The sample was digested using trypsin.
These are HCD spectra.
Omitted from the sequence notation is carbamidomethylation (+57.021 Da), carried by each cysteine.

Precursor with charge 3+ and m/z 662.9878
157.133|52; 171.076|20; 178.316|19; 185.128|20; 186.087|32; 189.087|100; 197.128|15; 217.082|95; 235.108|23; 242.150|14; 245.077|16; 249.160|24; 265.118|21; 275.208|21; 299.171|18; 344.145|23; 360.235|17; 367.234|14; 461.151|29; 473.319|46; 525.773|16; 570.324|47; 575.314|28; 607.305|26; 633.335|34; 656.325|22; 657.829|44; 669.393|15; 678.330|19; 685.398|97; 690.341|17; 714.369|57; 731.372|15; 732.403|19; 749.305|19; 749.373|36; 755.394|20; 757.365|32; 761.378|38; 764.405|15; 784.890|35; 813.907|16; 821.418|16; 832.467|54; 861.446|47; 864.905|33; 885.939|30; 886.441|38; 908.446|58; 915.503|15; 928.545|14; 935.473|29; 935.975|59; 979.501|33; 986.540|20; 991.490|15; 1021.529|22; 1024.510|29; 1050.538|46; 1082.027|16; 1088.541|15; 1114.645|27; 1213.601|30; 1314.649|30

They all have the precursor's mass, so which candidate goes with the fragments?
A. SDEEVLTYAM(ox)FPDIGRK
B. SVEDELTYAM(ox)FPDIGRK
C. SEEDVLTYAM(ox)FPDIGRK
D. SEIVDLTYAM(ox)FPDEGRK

C fits best. Matched b and y fragment ions: 13 for A, 12 for B, 16 for C and 3 for D.

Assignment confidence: 99%
Fragment annotation:
189.087	a2+
217.082	b2+
344.145	int. EDV
360.235	y3+
461.151	b4+
473.319	y4+
525.773	y9++
607.305	y10++
657.829	y11++
685.398	y6+
714.369	y12++
755.394	y13-NH3++
821.418	y14++
832.467	y7+
885.939	y15++
886.441	y15++ M+1
915.503	y8-CH4SO+
979.501	y8+
986.540	y9-CH4SO+
1050.538	y9+
1213.601	y10+
1314.649	y11+
Further peaks fit a co-eluting peptide: YREALVEYLSAHLDKLDEDSQR [z=4] - b5+ 633.335, b6+ 732.403, y6+ 749.305, b7+ 861.446, b8+ 1024.510